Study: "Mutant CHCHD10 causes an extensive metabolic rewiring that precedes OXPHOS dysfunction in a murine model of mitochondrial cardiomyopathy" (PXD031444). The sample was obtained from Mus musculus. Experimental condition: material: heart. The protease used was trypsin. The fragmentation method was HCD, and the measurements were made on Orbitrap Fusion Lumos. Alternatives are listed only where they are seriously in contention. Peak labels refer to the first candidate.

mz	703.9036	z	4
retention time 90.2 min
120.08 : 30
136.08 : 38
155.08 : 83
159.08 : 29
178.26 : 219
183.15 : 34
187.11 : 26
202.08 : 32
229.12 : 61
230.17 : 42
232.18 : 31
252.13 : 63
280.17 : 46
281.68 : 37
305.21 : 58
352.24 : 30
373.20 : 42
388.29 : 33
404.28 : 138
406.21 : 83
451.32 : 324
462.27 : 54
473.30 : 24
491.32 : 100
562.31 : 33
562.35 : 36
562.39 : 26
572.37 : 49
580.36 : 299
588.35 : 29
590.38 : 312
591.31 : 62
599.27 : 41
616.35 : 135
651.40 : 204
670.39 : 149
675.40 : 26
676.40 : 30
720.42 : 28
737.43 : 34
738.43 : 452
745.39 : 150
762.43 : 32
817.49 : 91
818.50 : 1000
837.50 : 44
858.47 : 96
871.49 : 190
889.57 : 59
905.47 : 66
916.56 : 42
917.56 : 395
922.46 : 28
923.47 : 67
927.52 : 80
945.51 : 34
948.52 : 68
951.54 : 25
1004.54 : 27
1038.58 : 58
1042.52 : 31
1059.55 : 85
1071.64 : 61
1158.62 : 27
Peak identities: 155.08 = PG internal, 159.08 = SA internal, 187.11 = SV internal, 202.08 = SN internal, 229.12 = LD internal, 252.13 = PGP internal, 281.68 = y2-H2O^2, 305.21 = whole tag, 404.28 = b1, 406.21 = PGPPG internal, 451.32 = y1, 462.27 = PPGPI internal, 473.30 = b2-H2O, 491.32 = b2, 562.35 = y2-H2O, 562.39 = a3, 572.37 = b3-H2O, 580.36 = y2, 590.38 = b3, 591.31 = PPGPIE internal, 651.40 = y3, 720.42 = y4-H2O, 738.43 = y4, 818.50 = b5, 837.50 = y5, 871.49 = y14^2, 889.57 = a6, 917.56 = b6, 948.52 = y16^2, 951.54 = y6, 1038.58 = y7, 1071.64 = b8
Peptide call: (+304.21)-VSVLDVPGPPGPIEISNVSAEK(+304.21)
Estimated confidence: almost certain, 99%
Chemical formula: C114[13C]14H212N26[15N]4O39 | Theoretical neutral mass: 2811.5879 Da | Precursor mass error: -0.9 ppm | Cleavages seen: 13 of 21 | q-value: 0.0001 | From protein: Titin (Ttn, A2ASS6) | Precursor neutral mass: 2811.585 Da